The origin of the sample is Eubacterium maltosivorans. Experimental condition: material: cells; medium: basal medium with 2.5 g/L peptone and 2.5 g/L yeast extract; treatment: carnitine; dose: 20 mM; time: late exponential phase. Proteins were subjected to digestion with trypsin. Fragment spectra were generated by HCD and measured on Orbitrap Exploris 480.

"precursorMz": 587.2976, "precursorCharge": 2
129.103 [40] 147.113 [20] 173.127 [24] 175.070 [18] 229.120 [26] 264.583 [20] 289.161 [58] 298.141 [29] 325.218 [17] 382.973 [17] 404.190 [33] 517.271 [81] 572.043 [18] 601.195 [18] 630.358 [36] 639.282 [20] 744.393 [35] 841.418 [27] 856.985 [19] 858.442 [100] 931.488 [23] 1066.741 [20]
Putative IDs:
* DSINNIIDNR [99%]
Modified residues: none; Molecular formula: C47H80N16O19; Theoretical neutral mass: 1172.5786 Da; Mass error: +1.8 ppm; Intensity explained: 63%; Cleavages seen: 6 of 9; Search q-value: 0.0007; Protein's organism: Eubacterium maltosivorans; Neutral mass: 1172.581 Da; Order not shown by the fragments: D1-I3, N9-R10
Matched peaks:
858.442 → y7
517.271 → y4
289.161 → y2
630.358 → y5
744.393 → y6
404.190 → y3
298.141 → b3-H2O
841.418 → y7-NH3
229.120 → int(ID)
175.070 → a2